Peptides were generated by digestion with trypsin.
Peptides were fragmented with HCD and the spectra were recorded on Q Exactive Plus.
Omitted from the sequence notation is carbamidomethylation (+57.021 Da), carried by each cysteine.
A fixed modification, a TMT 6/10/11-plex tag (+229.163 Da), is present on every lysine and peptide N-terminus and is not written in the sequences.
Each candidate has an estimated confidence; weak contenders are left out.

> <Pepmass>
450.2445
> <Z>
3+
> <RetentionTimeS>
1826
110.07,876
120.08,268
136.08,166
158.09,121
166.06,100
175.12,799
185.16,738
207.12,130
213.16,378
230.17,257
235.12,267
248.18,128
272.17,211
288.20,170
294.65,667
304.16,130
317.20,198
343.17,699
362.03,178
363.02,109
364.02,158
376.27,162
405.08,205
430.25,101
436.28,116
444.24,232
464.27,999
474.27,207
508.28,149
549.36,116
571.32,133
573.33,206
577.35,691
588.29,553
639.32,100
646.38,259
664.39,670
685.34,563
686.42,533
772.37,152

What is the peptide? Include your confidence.
SFLSPHFER
Estimated confidence: high

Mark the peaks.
{"110.07": "H immonium", "120.08": "F immonium", "158.09": "y1-NH3", "175.12": "y1", "207.12": "internal PH-CO", "230.17": "cleaved tag", "235.12": "internal PH", "294.65": "y4(2+)", "304.16": "y2", "317.20": "b1", "343.17": "y5(2+)", "436.28": "a2", "444.24": "precursor-H2O(3+)", "464.27": "b2", "549.36": "a3", "577.35": "b3", "588.29": "y4", "646.38": "b4-H2O", "664.39": "b4", "685.34": "y5", "772.37": "y6"}

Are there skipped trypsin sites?
No site was missed.

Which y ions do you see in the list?
y1, y2, y4, y5 and y6.